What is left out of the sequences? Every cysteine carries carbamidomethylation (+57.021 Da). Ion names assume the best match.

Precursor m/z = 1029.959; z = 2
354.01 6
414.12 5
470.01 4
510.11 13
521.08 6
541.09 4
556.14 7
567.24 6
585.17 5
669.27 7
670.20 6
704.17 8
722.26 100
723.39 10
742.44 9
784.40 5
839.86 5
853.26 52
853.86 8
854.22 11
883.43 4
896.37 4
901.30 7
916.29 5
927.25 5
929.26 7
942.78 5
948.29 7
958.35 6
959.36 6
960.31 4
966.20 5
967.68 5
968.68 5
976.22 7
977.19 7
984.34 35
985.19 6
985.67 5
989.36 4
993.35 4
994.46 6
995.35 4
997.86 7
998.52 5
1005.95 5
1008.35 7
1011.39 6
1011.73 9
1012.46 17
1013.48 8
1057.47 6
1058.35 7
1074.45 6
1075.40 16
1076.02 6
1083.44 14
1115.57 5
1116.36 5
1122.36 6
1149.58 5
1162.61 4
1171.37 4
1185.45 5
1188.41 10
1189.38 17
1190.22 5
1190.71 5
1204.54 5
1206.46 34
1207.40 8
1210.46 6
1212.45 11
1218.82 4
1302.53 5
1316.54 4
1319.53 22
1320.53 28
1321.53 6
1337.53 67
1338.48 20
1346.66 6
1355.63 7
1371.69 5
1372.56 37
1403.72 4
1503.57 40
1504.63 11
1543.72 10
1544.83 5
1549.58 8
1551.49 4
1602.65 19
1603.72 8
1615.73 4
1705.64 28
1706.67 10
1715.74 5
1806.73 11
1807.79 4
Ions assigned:
354.01: y3+
510.11: y5+
556.14: b6+
669.27: b7-H2O+
704.17: y7-H2O+
722.26: y7+
723.39: y7+ isotope
853.26: y8+
958.35: b9-H2O+
984.34: y9+
985.19: y9+ isotope
1057.47: b10-H2O+
1058.35: b10-NH3+
1075.40: b10+
1083.44: y10+
1188.41: b11-H2O+
1189.38: b11-NH3+
1190.22: b11-NH3+ isotope
1206.46: b11+
1207.40: b11+ isotope
1212.45: y11+
1319.53: b12-H2O+
1320.53: b12-NH3+
1321.53: b12-NH3+ isotope
1337.53: b12+
1338.48: b12+ isotope
1372.56: y12+
1503.57: y13+
1504.63: y13+ isotope
1549.58: b14+
1602.65: y14+
1603.72: y14+ isotope
1705.64: b16+
1706.67: b16+ isotope
1715.74: y15+
1806.73: b17+
1807.79: b17+ isotope
Best match: TNGALVMCEVMMPDGVTPH (99%)
Modified residues: only the fixed ones
Monoisotopic mass: 2057.9043 Da
Matched intensity: 66%
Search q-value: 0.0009
Specificity: one end was not made by the enzyme
Residues the ladder does not order: T1-A4, P13-D14, G15-V16, P18-H19

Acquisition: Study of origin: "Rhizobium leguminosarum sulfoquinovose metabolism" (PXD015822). Species sampled: Rhizobium cf. leguminosarum. Whole-cell lysates in SDS buffer, acetone precipitation, urea/thiourea resuspension, TCEP reduction, chloroacetamide alkylation, overnight trypsin digestion, C18 StageTip cleanup; label-free DDA on LTQ Orbitrap Elite. Conditions of this sample: material: whole cell lysate; treatment: sulfoquinovose. Cleavage enzyme: trypsin. How were the spectra acquired? On LTQ Orbitrap Elite, using CID. Fragment m/z values are accurate only to about 0.5.